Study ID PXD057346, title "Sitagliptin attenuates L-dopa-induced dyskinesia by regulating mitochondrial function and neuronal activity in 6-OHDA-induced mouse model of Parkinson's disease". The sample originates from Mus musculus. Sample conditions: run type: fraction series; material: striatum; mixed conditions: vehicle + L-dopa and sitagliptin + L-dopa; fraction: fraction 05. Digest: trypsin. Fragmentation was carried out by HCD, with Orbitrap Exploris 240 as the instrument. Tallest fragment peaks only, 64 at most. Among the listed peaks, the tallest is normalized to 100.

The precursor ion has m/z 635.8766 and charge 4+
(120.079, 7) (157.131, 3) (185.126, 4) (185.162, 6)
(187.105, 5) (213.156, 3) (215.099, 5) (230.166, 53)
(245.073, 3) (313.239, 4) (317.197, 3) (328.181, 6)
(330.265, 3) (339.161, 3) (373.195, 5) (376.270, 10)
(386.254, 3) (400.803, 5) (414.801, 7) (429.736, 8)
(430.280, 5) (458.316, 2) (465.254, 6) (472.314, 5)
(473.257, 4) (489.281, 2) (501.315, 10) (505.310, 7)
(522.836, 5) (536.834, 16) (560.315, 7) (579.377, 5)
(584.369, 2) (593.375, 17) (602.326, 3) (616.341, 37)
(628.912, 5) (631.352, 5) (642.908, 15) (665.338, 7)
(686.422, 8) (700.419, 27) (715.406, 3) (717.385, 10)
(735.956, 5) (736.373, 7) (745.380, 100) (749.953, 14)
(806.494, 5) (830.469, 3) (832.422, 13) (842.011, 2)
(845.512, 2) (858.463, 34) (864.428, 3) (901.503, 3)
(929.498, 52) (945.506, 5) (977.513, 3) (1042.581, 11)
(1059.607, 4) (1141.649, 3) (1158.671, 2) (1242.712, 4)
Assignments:
  376.270 y1+
  472.314 y4++
  536.834 y5++
  593.375 y6++
  642.908 y7++
  700.419 y8++
  749.953 y9++
  806.494 y10++
  842.011 y11++
  317.197 b1+
  430.280 b2+
  501.315 b3+
  616.341 b4+
  745.380 b5+
  858.463 b6+
  929.498 b7+
  1042.581 b8+
  1141.649 b9+
  584.369 y6-H2O++
  717.385 a5+
  830.469 a6+
  901.503 a7+
  157.131 int(LA-CO)
  185.126 int(LA)
  185.162 int(LV-CO)
  187.105 int(VD-CO)
  213.156 int(LV)
  215.099 int(VD)
  245.073 int(DE)
  328.181 int(LVD)
  230.166 intact tag
Assignment: (tmt)-SLADELALVDVLED(-h2o)K(tmt)LK(tmt)
Estimated probability: 60%
Precursor neutral mass: 2539.477 Da